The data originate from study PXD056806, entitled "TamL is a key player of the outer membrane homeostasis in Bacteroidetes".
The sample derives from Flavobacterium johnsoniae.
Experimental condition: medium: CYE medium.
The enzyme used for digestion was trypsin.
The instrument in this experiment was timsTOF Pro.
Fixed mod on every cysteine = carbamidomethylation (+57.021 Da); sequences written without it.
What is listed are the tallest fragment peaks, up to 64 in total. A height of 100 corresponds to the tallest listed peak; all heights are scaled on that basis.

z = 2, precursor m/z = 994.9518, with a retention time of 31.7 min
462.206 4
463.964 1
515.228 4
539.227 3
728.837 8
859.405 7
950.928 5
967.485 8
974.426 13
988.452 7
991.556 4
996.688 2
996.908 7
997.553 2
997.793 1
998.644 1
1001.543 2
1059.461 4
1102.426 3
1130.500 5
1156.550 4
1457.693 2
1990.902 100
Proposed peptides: {"AFGGEAPEKQDSYFNNSK": 0.60, "something else": 0.40}
Neutral mass: 1987.889 Da
What each peak is: b5 at 462.206, b6-18 at 515.228, internal-YFNN at 539.227, y12(2+) at 728.837, y7 at 859.405, y17-17(2+) at 950.928, y8 at 974.426, b11 at 1130.500